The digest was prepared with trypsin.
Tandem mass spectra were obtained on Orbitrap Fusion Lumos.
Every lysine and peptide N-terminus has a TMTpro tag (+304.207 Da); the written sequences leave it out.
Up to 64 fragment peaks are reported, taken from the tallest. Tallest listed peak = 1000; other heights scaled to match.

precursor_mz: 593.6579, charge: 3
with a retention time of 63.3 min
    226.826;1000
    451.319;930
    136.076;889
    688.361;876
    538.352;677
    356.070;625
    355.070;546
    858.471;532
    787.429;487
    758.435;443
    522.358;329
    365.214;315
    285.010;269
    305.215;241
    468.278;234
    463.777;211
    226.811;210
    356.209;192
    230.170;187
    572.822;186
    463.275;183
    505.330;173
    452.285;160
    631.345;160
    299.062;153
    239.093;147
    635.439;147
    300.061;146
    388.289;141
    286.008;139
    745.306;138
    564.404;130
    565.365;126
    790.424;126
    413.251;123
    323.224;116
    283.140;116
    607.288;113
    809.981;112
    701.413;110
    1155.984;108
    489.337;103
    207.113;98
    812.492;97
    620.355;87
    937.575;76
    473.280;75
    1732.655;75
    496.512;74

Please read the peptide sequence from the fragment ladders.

Precursor record: m/z 593.6579 | charge 3+ | neutral mass 1777.952 Da.

Here is the y series, read from the C-terminus and starting from water plus a proton (19.018):
y1 451.319: +432.301 = K(+304.21)
y2 538.352: +87.033 = S
y3 701.413: +163.061 = Y
y4 758.435: +57.022 = G
Step from the final y ion to the whole peptide (MH+): 1020.52 = residues not identified by this step

b ladder (N-terminus first), start = proton (1.007):
b1 468.278: +467.271 = Y with the terminal +304.21
b2 631.345: +163.067 = Y
b3 688.361: +57.016 = G
b4 787.429: +99.068 = V
b5 858.471: +71.042 = A

Between the cleavages of b 858.471 and y 758.435, by the precursor mass: 163.06 = Y

YYGVAYGYSK, calculated mass 1777.954 Da, is the peptide that was matched.

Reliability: almost certain
Ions assigned:
136.076: immonium Y
305.215: whole tag
451.319: y1
468.278: b1
538.352: y2
631.345: b2
688.361: b3
701.413: y3
758.435: y4
787.429: b4
858.471: b5